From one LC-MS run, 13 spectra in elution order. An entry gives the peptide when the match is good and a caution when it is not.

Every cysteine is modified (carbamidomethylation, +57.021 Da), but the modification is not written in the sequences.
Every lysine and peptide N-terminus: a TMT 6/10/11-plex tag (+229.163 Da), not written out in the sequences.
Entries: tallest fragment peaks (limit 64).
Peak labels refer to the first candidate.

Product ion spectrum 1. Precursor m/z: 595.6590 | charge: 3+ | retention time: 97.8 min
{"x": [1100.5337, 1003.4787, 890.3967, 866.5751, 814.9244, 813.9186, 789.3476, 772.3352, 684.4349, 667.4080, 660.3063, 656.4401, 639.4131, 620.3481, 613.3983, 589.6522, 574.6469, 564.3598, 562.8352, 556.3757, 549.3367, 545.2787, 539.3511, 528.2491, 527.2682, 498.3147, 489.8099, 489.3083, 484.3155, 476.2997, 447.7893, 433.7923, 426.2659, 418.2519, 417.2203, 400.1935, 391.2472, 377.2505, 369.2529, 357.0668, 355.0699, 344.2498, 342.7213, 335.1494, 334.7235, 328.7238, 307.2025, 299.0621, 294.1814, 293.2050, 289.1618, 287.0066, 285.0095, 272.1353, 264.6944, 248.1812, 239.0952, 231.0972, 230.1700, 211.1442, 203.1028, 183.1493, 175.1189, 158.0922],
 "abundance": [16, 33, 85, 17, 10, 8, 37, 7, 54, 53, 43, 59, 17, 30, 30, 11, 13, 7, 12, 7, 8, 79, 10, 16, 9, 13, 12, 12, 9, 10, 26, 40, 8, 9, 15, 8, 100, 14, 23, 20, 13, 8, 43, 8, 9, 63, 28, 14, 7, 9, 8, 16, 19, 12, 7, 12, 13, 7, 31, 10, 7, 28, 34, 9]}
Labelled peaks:
391.25: b6++
890.40: y7
545.28: y4
656.44: a5
684.43: b5
667.41: b5-NH3
342.72: b5++
660.31: y5
789.35: y6
175.12: y1
1003.48: y8
230.17: intact tag
620.35: b10++
613.40: b4
183.15: internal-PL-CO
307.20: b4++
447.79: b7++
528.25: y4-NH3
1100.53: y9
417.22: y3
498.31: b8++
272.14: y2-NH3
489.81: b8-H2O++ isotope
562.84: b9++
489.31: b8-H2O++
589.65: prec-NH3+++
539.35: b3-NH3
211.14: internal-PL
527.27: y4-H2O
158.09: y1-NH3
400.19: y3-NH3
289.16: y2
426.27: b2-NH3
231.10: internal-TE
203.10: internal-TE-CO
556.38: b3
Call: RGLGAPLTEDQQNR at M+1
Estimated confidence: confident

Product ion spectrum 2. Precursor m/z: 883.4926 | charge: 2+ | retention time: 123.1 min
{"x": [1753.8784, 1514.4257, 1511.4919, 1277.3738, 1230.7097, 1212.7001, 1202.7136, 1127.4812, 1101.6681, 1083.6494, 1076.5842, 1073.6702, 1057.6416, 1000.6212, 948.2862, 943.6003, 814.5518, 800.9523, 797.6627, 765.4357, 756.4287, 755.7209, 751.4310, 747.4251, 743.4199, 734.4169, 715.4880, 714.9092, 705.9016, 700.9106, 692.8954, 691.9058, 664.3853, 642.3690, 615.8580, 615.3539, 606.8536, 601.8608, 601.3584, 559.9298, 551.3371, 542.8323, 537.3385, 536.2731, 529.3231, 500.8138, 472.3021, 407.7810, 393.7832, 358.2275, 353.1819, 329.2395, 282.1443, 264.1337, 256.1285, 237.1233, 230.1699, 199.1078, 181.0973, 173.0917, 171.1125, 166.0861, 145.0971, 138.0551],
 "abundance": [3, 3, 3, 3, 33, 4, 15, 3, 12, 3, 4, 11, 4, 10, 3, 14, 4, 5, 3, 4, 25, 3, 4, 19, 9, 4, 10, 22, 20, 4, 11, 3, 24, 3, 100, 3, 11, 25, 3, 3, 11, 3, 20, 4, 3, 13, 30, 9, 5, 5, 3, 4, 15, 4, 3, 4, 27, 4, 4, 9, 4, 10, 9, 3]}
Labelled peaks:
615.86: b7++
1230.71: b7
230.17: intact tag
756.43: b10-H2O++
664.39: b8++
714.91: b9++
705.90: b9-H2O++
1202.71: a7
943.60: b4
1101.67: b6
606.85: b7-H2O++
551.34: b6++
1073.67: a6
1000.62: b5
166.09: y1
715.49: b2
145.10: internal-TA-CO
173.09: internal-TA
800.95: b11++
358.23: b1
814.55: b3
171.11: internal-PT-CO
536.27: y5
1212.70: b7-H2O
199.11: internal-PT
237.12: y2
181.10: internal-PT-H2O
765.44: b10++
1083.65: b6-H2O
Call: QKVEGTEPTTAF
Estimated confidence: confident

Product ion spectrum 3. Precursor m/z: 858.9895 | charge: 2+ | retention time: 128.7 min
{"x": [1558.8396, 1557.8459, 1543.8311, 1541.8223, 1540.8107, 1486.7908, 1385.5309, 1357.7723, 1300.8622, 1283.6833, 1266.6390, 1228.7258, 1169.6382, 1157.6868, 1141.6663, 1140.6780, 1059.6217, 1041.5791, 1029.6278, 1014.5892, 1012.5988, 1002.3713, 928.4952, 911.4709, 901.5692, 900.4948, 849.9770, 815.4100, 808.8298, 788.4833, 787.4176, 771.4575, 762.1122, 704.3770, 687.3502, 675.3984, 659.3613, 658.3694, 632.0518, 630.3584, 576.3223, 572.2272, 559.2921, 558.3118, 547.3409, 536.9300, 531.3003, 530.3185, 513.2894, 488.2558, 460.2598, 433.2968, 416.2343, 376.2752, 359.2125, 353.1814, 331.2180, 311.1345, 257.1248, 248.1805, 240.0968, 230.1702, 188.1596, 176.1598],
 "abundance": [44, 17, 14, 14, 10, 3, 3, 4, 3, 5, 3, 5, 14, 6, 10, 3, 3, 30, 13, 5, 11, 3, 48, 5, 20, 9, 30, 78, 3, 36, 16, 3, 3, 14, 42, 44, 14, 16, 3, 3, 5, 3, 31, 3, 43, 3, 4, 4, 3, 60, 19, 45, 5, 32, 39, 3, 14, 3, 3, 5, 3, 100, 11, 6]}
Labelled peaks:
230.17: intact tag
815.41: b5
488.26: b2
928.50: b6
433.30: y2
675.40: y4
547.34: y3
687.35: b4
359.21: b1
788.48: y5
376.28: y1
559.29: b3
849.98: prec-NH3++
1041.58: b7
901.57: y6
460.26: a2
658.37: y4-NH3
787.42: a5
331.22: a1
659.36: a4
1169.64: b8
1029.63: y7
1012.60: y7-NH3
900.49: a6
1157.69: y8
1228.73: y9
1283.68: b9
911.47: b6-NH3
531.30: a3
1357.77: y10
530.32: y3-NH3
257.12: internal-QQ
771.46: y5-NH3
Call: EEAQQLLQNGK at M+1
Estimated confidence: confident

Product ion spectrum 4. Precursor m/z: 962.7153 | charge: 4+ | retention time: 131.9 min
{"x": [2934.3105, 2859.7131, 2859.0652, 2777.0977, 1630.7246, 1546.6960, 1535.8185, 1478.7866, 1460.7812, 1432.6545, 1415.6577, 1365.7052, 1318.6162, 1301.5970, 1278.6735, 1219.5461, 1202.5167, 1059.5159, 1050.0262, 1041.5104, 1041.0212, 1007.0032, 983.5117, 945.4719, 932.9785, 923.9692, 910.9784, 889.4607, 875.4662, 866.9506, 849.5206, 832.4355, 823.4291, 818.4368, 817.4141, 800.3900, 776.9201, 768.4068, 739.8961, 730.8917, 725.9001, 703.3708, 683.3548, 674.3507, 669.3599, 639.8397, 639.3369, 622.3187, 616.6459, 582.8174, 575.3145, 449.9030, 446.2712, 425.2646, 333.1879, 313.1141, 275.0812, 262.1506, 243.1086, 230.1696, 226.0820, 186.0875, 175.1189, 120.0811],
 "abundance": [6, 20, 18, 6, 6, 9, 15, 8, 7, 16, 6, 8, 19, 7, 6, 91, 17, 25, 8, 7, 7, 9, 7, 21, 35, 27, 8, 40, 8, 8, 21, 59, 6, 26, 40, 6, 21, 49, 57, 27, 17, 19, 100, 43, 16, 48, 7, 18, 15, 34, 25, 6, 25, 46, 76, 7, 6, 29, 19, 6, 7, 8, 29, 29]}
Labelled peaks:
683.35: b8++
1219.55: y10
333.19: y3
832.44: b11++
739.90: b9++
768.41: b10++
639.84: b7++
425.26: b3++
674.35: b8-H2O++
817.41: y7
889.46: b12++
932.98: b13++
582.82: b6++
262.15: y2
175.12: y1
120.08: imm F
923.97: b13-H2O++
730.89: b9-H2O++
1059.52: y9
446.27: y4
575.31: y5
945.47: y8
849.52: b3
703.37: y6
1318.62: y11
243.11: internal-QN
1202.52: y10-NH3
1432.65: y12
1535.82: b10
1546.70: y13
1050.03: b15++
1478.79: b9
1365.71: b8
186.09: internal-GQ
1301.60: y11-NH3
1041.02: b15-H2O++
1041.51: y9-H2O
1460.78: b9-H2O
823.43: b11-H2O++
1278.67: b7
230.17: intact tag
275.08: internal-CN
800.39: y7-NH3
Call: KFDEGENSLGQNSFSTTNNVCNQNQEIASR at M+1
Estimated confidence: confident

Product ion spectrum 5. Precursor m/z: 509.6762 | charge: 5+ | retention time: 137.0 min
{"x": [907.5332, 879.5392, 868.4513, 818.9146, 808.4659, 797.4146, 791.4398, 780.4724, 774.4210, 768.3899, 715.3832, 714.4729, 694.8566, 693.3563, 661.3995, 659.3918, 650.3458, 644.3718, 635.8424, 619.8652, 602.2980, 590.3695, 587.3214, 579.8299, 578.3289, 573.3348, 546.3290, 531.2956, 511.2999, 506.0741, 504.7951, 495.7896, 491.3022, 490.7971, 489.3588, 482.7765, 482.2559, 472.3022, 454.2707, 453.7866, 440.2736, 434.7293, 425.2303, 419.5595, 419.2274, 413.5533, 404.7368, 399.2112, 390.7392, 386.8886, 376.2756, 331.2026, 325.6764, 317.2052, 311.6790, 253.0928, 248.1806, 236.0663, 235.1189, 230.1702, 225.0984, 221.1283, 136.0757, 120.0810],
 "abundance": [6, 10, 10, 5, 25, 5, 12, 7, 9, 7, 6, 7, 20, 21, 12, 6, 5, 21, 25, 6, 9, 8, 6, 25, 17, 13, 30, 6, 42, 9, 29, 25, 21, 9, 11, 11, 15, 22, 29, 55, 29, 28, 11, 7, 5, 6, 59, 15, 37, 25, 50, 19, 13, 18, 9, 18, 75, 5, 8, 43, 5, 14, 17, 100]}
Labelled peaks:
120.08: imm F
376.28: y1
230.17: intact tag
546.33: y7-CH4SO++
434.73: b6++
694.86: b10++
317.21: a1
136.08: imm Y
578.33: y7++
482.26: b2
399.21: b5++
325.68: b4++
868.45: b6
506.07: prec-NH3^5
797.41: b5
650.35: b4
Call: DHPAFAPLYFPM(+15.99)ELHRK at M+1
Estimated confidence: unlikely

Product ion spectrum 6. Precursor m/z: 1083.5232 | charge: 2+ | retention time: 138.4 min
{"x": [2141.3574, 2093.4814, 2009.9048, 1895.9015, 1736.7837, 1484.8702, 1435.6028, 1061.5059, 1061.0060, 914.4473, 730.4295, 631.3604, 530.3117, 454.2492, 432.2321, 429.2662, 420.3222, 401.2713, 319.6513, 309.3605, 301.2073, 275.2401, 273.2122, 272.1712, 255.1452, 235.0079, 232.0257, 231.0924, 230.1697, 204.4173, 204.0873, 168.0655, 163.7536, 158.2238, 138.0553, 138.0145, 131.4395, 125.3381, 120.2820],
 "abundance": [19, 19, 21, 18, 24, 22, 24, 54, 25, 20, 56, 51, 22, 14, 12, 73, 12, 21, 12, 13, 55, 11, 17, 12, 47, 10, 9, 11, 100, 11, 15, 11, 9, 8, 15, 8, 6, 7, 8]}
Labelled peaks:
230.17: intact tag
429.27: b2
730.43: b5
301.21: b1
631.36: b4
255.15: y2-NH3
1736.78: y15
1435.60: y12
530.31: b3
401.27: a2
914.45: y8
273.21: a1
272.17: y2
Call: AQTTVTCMENGWSPTPR at M+1
Estimated confidence: probable

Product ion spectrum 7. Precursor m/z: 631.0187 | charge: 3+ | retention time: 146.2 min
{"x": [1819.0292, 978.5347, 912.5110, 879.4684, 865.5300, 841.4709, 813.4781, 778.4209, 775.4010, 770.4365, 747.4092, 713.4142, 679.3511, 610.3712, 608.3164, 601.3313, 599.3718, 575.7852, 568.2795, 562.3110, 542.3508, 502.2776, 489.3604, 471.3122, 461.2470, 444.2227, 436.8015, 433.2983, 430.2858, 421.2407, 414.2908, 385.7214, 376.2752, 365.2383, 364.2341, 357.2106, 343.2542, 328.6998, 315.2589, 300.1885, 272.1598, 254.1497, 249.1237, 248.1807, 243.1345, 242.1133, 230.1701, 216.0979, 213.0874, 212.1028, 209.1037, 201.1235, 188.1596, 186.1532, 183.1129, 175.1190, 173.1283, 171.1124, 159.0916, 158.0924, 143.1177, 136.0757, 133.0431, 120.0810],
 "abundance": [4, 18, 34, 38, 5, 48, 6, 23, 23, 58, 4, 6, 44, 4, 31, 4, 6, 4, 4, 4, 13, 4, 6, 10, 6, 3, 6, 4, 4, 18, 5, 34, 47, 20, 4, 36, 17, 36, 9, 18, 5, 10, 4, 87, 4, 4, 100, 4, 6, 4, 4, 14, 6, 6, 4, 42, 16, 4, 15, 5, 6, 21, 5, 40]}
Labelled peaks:
230.17: intact tag
770.44: b8
841.47: b9
679.35: y6
175.12: y1
120.08: imm F
879.47: y8
912.51: b10
608.32: y5
778.42: y7
978.53: y9
343.25: b1
173.13: internal-VT-CO
201.12: internal-VT
542.35: b4
471.31: b3
254.15: internal-AVT-H2O
315.26: a1
599.37: b5
713.41: b7
143.12: internal-AV-CO
461.25: y4
813.48: a9
272.16: internal-AVT
158.09: y1-NH3
414.29: b2
171.11: internal-AV
183.11: internal-VT-H2O
249.12: internal-FT
216.10: internal-TN
444.22: y4-NH3
Call: LAGAGGGGAAVTVAFTNAR at M+1
Estimated confidence: confident

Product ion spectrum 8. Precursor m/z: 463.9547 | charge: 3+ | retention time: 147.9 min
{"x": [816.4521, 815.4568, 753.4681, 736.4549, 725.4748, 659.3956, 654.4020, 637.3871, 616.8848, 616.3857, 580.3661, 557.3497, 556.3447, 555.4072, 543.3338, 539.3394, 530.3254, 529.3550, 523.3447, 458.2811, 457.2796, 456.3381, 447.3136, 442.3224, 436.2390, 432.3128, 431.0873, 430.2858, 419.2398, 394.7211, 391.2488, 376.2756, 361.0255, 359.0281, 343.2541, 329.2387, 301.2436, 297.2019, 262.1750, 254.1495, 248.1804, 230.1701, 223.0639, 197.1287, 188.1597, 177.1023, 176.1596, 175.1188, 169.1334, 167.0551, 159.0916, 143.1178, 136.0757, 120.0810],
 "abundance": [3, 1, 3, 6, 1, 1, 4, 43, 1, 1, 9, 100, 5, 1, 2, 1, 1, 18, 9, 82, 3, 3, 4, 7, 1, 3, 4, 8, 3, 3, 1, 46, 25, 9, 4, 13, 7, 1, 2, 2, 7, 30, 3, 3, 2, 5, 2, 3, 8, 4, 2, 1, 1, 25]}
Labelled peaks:
557.35: b3
458.28: b2
376.28: y1
637.39: y4
230.17: intact tag
120.08: imm F
529.36: a3
329.24: b1
580.37: y3
523.34: y2
169.13: internal-VP-CO
430.29: a2
301.24: a1
736.45: y5
654.40: b4
197.13: internal-VP
753.47: b5
254.15: internal-PVG
262.18: y2++
725.47: a5
539.34: b3-H2O
Call: VEVPVGGFK
Estimated confidence: confident

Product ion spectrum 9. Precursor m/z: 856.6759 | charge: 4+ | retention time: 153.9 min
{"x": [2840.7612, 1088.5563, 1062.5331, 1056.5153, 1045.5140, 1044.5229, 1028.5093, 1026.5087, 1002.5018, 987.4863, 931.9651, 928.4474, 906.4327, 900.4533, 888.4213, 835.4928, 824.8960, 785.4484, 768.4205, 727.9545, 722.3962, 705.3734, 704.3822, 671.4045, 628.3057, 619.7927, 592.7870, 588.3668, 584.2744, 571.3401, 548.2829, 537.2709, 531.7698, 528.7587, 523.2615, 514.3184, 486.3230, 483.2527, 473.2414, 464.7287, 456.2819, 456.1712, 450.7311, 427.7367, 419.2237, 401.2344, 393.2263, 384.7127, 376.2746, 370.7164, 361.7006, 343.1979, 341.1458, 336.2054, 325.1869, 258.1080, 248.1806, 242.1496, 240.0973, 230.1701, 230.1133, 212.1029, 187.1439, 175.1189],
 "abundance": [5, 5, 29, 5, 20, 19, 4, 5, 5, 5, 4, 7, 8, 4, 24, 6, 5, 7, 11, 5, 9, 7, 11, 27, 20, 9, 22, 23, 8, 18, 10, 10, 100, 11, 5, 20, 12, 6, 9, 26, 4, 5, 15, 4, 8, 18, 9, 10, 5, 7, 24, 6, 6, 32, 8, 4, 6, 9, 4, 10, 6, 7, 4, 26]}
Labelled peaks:
531.77: y9++
1062.53: y9
175.12: y1
361.70: y5++
1045.51: y9-NH3
514.32: b3
1044.52: y9-H2O
401.23: b2
571.34: b4
486.32: a3
704.38: y5-H2O
768.42: b6-CH4SO
548.28: internal-DYRI
230.17: intact tag
722.40: y5
242.15: internal-LQ
325.19: internal-LQT-H2O
705.37: y5-NH3
928.45: b7-CH4SO
212.10: internal-QT-H2O
343.20: internal-LQT
230.11: internal-QT
341.15: internal-DPGA
987.49: y17-NH3++
824.90: y14++
523.26: y9-NH3++
1056.52: b8-CH4SO
456.28: internal-LQTL
931.97: y16++
240.10: internal-QE-H2O
258.11: internal-QE
Call: GNLGM(+15.99)NCQQALQTLIQETDPGADYRIDR at M+1
Estimated confidence: likely

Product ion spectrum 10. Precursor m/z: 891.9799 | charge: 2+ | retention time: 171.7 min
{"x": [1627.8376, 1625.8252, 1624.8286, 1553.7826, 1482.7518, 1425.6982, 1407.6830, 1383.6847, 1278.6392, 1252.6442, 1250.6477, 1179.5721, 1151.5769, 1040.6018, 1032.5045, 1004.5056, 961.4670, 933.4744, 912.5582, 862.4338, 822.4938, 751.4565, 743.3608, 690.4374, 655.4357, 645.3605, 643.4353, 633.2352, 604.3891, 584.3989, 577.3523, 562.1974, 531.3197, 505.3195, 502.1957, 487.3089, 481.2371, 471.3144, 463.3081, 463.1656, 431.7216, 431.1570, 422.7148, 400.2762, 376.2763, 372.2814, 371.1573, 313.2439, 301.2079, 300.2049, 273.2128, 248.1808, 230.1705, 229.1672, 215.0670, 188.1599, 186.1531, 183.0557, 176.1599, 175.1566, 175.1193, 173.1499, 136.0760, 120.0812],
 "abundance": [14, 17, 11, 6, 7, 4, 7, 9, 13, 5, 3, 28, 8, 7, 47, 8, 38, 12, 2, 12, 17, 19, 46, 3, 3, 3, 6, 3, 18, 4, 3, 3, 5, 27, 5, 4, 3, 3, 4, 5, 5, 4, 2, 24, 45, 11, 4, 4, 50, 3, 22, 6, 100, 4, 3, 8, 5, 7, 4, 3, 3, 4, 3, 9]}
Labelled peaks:
230.17: intact tag
301.21: b1
1032.50: b8
743.36: b5
376.28: y1
961.47: b7
1179.57: b9
505.32: y2
400.28: b2
273.21: a1
751.46: y4
604.39: y3
822.49: y5
1278.64: b10
933.47: a7
372.28: a2
120.08: imm F
1383.68: y10
1004.51: a8
1151.58: a9
1407.68: b11
1482.75: y11
1040.60: y7
531.32: b3
1252.64: y9
431.16: internal-D(-18.01)DFA
487.31: y2-H2O
1250.65: a10
Call: AVMD(-18.01)DFAAFVEK
Estimated confidence: possible
Also possible: AVMDD(-18.01)FAAFVEK, possible

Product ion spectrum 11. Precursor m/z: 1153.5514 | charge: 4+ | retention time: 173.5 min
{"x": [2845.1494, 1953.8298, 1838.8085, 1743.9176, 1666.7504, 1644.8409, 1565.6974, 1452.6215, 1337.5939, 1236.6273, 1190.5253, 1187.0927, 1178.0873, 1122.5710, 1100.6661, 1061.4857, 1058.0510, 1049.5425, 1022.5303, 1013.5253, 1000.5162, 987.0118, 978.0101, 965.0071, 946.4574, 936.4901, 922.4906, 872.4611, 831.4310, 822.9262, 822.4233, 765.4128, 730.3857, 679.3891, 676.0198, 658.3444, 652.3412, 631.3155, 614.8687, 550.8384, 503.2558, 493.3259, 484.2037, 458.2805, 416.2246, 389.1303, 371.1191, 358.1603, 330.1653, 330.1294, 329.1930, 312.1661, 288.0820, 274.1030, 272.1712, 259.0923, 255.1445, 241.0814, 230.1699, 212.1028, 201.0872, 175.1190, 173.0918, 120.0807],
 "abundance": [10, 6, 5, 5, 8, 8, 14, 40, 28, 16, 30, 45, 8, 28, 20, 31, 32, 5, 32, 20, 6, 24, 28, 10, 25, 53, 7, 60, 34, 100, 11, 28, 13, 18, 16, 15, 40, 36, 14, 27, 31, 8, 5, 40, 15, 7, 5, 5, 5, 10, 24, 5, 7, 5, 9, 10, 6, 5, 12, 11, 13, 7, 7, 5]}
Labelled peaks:
822.93: b11++
872.46: b12++
936.49: b13++
1187.09: b18++
1452.62: y13
458.28: b2
631.32: y6
831.43: y8
1058.05: b16++
1022.53: b15++
503.26: y5
1061.49: y10
1190.53: y11
765.41: b10++
1337.59: y12
1122.57: b17++
978.01: b14-H2O++
550.84: b6++
946.46: y9
987.01: b14++
329.19: y3
1100.67: b6
1013.53: b15-H2O++
679.39: b8++
1236.63: b19++
416.22: y4
1565.70: y14
614.87: b7++
730.39: y7
201.09: internal-AE
230.17: intact tag
259.09: internal-EE
330.13: internal-DDV
272.17: y2
493.33: b5++
1644.84: b11
1178.09: b18-H2O++
1666.75: y15
389.13: internal-DGDT
175.12: y1
288.08: internal-GDD
173.09: internal-TA
255.14: y2-NH3
1953.83: y18
330.17: internal-DTL
241.08: internal-EE-H2O
120.08: imm F
1049.54: b16-NH3++
1838.81: y17
312.17: y3-NH3
358.16: internal-EEV
1743.92: b12
274.10: internal-GDT
Call: LDGKLDQEGDDVQTAAEEVLADGDTLDFEDDTVQSSGPR at M+2
Estimated confidence: confident

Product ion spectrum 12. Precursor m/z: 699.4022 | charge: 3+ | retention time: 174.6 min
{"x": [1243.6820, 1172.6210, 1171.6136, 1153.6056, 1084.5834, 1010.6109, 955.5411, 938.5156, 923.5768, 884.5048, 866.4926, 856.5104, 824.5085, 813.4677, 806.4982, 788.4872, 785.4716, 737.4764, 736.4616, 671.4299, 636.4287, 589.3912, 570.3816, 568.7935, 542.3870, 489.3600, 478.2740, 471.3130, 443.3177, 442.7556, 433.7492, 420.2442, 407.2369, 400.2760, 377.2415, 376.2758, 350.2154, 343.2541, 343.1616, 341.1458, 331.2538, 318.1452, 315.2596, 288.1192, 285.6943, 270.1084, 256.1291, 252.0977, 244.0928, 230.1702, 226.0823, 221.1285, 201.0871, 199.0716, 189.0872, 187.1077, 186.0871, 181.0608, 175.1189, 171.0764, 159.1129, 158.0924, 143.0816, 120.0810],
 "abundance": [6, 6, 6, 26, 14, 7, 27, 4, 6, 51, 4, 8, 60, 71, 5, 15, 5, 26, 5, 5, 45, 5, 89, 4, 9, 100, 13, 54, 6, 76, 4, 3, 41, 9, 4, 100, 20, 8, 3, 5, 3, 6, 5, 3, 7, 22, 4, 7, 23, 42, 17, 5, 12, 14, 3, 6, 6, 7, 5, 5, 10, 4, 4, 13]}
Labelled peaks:
376.28: y1
489.36: y2
570.38: b4
813.47: b6
824.51: y5
471.31: b3
884.50: b7
636.43: y3
230.17: intact tag
955.54: b8
1153.61: b10-H2O
737.48: y4
244.09: internal-EN
270.11: internal-AES-H2O
226.08: internal-EN-H2O
1084.58: b9
120.08: imm F
201.09: internal-AE
159.11: internal-SV-CO
542.39: a4
400.28: b2
856.51: a7
343.25: b1
1010.61: y7
187.11: internal-SV
443.32: a3
1172.62: b10 isotope
186.09: internal-NA
923.58: y6
1171.61: b10
171.08: internal-ST-H2O
785.47: a6
806.50: y5-H2O
315.26: a1
158.09: internal-NA-CO
143.08: internal-AA
866.49: b7-H2O
938.52: b8-NH3
288.12: internal-AES
343.16: internal-VEN
189.09: internal-ST
Call: LGAVENAAESVSTFLK at M+2
Estimated confidence: confident

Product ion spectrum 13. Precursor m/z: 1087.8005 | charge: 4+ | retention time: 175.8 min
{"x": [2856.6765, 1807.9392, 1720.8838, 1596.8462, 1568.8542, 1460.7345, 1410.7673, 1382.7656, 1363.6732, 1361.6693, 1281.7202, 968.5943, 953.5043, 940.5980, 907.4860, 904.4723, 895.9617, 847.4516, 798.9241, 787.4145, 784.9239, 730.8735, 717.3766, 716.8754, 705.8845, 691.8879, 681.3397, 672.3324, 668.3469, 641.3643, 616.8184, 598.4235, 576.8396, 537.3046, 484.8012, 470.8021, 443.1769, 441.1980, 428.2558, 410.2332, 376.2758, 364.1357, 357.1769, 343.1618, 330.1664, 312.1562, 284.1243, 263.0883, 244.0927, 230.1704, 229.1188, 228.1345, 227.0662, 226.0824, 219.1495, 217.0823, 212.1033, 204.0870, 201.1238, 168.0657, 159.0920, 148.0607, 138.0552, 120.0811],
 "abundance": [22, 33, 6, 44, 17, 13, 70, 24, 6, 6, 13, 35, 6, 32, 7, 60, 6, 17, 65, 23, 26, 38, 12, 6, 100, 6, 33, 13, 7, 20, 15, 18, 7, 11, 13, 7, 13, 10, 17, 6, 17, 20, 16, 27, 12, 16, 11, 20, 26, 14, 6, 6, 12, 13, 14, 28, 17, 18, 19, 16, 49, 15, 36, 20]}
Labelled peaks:
705.88: b10++
1410.77: b10
798.92: b11++
904.47: b13++
159.09: imm W
1596.85: b11
968.59: b6
1807.94: b13
940.60: a6
217.08: internal-SE
343.16: internal-VQD
244.09: internal-QD
1382.77: a10
263.09: y2
364.14: y3
120.08: imm F
641.36: b9++
201.12: internal-LS
598.42: b3
212.10: internal-PN
847.45: b12++
428.26: b5++
1568.85: a11
312.16: internal-TEV-H2O
357.18: internal-QDL
148.06: y1
230.17: intact tag
484.80: b6++
1281.72: b9
443.18: internal-PSEE
330.17: internal-TEV
537.30: internal-PPTLQ
576.84: b8++
228.13: internal-VQ
895.96: b13-NH3++
229.12: internal-EV
Call: RVLPCIPSEEWPNPPTLQEAGLSHTEVLFVQDLTDE at M+2
Estimated confidence: likely
Also possible: RVLPCIPSEEWPNPPTLQEAGLSHTEVLFVQ(+0.98)DLTDE at M+1, unlikely; RVLPCIPSEEWPNPPTLQ(+0.98)EAGLSHTEVLFVQDLTDE at M+1, unlikely

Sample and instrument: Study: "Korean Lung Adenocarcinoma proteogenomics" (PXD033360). Sample species: Homo sapiens. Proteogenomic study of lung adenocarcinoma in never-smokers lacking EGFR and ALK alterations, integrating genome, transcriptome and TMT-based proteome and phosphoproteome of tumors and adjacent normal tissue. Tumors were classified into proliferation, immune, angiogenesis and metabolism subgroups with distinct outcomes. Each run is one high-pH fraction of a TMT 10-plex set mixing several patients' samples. Recorded for this sample: material: lung tissue; clinical group: never-smoker lung adenocarcinoma without EGFR or ALK alteration; extract: tryptic peptides, high-pH reversed-phase fraction, global proteome; fraction: 11. Enzymatic digestion was performed using trypsin. Acquired on Q Exactive with HCD.